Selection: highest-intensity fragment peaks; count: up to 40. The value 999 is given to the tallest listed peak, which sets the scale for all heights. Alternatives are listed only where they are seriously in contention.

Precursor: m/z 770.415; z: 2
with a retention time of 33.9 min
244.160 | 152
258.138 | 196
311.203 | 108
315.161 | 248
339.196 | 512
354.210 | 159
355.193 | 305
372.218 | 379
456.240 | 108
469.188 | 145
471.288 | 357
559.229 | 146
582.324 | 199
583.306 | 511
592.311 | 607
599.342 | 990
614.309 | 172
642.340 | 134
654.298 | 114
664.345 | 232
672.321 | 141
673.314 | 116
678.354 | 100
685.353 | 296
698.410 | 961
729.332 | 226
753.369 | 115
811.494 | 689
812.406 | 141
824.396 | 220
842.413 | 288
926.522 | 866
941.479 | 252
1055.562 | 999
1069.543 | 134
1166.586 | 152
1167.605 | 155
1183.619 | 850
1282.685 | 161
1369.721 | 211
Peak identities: 244.160 (y2 +PK), 372.218 (y3 +Q), 471.288 (y4 +V), 599.342 (y5 +Q), 698.410 (y6 +V), 811.494 (y7 +L), 926.522 (y8 +D), 1055.562 (y9 +E), 1183.619 (y10 +Q), 592.311 (y10 2+), 1282.685 (y11 +V), 1369.721 (y12 +S), 685.353 (y12 2+), 258.138 (b3 +AVS), 614.309 (b6 +VQE), 729.332 (b7 +D), 842.413 (b8 +L), 941.479 (b9 +V), 1069.543 (b10 +Q), 354.210 (y3-H2O), 355.193 (y3-NH3), 582.324 (y5-NH3), 1166.586 (y10-NH3), 583.306 (y10-H2O 2+), 339.196 (b4-H2O), 824.396 (b8-H2O), 315.161 (SVQ internal), 456.240 (DLVQ internal)
Likeliest peptide: AVSVQEDLVQVQPK, probability 99%
Modified residues: none
Molecular formula: C67H114N18O23
Calculated monoisotopic mass: 1538.8304 Da
Share of listed intensity explained: 87%
Bonds covered: 11 of 13
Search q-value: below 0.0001
Order taken from the database: A1-V2, P13-K14

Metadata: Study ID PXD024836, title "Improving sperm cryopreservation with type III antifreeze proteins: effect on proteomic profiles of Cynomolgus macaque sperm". Digestion enzyme: trypsin. The peptides were measured on timsTOF Pro.